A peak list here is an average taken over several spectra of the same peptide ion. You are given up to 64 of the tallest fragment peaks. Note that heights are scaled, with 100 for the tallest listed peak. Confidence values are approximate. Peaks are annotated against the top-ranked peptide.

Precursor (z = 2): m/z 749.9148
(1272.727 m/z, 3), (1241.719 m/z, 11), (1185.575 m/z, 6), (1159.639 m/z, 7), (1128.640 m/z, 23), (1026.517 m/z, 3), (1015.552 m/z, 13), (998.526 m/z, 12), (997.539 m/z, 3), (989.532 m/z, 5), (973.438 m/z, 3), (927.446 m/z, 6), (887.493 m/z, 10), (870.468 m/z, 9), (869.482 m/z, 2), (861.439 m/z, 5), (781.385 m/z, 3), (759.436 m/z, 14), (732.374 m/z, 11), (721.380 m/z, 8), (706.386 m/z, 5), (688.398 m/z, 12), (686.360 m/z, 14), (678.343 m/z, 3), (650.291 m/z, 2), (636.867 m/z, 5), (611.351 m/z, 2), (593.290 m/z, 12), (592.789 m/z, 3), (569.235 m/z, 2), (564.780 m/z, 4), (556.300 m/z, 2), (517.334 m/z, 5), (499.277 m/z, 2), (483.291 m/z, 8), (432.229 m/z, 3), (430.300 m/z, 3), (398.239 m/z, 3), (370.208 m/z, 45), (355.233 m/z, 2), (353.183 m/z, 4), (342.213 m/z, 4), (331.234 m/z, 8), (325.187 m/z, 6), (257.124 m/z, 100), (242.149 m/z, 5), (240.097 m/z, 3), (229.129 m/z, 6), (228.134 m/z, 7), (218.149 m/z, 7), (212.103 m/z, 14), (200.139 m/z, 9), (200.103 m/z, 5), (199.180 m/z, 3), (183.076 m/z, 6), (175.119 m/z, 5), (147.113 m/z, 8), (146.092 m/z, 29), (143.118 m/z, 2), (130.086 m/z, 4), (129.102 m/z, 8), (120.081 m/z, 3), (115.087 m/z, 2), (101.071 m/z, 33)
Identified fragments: y1 +K (147.113), y2 +A (218.149), y3 +L (331.234), y4 +V (430.300), y5 +S (517.334), y7 +GN (688.398), y8 +A (759.436), y9 +Q (887.493), y10 +Q (1015.552), y11 +I (1128.640), y12 +I (1241.719), y1-H2O (129.102), y1-NH3 (130.086), y2-H2O (200.139), y9-H2O (869.482), y9-NH3 (870.468), y10-H2O (997.539), y10-NH3 (998.526), y10-H2O++ (499.277), b2-H2O (240.097), b3-H2O (353.183), int QAG (257.124), int QII (355.233), int IQQ (370.208), int QIIQ (483.291), immonium Q (101.071)
Best hit: (cm)-AQIIQQAGNSVLAK [very strong, 99%]
Calculated monoisotopic mass: 1497.8151 Da; Cleavages seen: 11 of 13; Species: Escherichia coli

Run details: The biological material was derived from Escherichia coli. Fragmentation was done with HCD.